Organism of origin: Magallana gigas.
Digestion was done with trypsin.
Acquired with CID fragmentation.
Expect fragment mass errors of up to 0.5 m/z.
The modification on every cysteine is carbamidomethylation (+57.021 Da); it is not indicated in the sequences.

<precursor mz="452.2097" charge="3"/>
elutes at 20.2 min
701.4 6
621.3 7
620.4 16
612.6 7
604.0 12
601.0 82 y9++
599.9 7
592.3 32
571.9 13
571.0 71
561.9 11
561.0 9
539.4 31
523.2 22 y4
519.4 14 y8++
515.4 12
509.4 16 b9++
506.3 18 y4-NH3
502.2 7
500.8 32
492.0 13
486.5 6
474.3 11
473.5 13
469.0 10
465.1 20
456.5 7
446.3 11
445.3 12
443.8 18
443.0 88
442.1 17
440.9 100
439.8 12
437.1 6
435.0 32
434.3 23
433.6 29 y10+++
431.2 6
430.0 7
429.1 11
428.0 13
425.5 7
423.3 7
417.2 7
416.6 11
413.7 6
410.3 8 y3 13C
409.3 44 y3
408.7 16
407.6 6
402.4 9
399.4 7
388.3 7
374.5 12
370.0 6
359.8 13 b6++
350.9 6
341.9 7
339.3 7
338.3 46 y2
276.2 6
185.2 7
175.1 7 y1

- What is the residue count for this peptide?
  Number of residues: 11.

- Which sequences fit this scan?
  * GPYREDNNAYR [99%]

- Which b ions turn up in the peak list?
  b6 and b9.

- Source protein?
  EGF-like domain-containing protein (A0A8W8JQE5), residues 1241 to 1251 (shared; other genes: 2).